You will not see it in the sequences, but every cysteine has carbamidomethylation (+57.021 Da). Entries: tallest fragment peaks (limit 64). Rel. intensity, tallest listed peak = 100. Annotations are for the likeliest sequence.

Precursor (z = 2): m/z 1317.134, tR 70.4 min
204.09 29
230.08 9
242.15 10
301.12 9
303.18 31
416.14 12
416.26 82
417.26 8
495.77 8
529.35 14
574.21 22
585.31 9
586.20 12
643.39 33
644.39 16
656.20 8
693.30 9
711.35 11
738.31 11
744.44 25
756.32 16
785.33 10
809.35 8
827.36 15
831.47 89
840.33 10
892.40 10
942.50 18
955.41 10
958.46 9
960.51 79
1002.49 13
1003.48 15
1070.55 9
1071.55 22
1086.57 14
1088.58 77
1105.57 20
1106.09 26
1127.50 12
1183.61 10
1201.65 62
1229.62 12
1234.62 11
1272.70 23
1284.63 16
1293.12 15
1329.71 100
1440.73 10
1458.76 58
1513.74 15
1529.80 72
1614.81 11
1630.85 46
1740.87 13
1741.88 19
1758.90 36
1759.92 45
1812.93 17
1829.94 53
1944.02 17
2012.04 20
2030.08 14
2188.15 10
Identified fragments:
230.08	int(ND)
242.15	int(LQ)
301.12	b3
303.18	y2
416.14	b4
416.26	y3
529.35	y4
586.20	b6-18
643.39	y5
744.44	y6
831.47	y7
942.50	y8-18
960.51	y8
1070.55	y9-18
1071.55	y9-17
1088.58	y9
1201.65	y10
1272.70	y11
1329.71	y12
1458.76	y13
1529.80	y14
1630.85	y15
1741.88	y16-17
1758.90	y16
1759.92	y16 iso1
1812.93	y17-17
1829.94	y17
2012.04	y19-18
2030.08	y19
Best match: N(+0.98)ANDGMSLAQTAEGALQESTNILQR
ID confidence: possible
Other possibilities: NAN(+0.98)DGMSLAQTAEGALQESTNILQR [unlikely]; NANDGMSLAQTAEGALQESTNILQR with an M+1 precursor [unlikely]
Protein: Flagellin (fliC, Q884Y7) | Protein positions: 67-91 | Measured neutral mass: 2632.253 Da

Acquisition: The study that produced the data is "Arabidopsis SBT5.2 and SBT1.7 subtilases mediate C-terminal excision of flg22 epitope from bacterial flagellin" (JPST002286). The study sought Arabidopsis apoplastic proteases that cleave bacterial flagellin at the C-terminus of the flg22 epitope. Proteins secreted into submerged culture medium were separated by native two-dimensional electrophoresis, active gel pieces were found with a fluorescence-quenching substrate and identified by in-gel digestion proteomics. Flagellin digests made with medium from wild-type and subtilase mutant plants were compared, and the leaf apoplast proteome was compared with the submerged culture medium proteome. Conditions of this sample: organism: Arabidopsis thaliana; strain: Columbia; material: submerged culture medium; genotype: wild type; medium: B5 liquid medium with 1% sucrose; extract: Lys-C/trypsin digest. The proteins underwent trypsin digestion. Data were collected with HCD fragmentation on Q Exactive.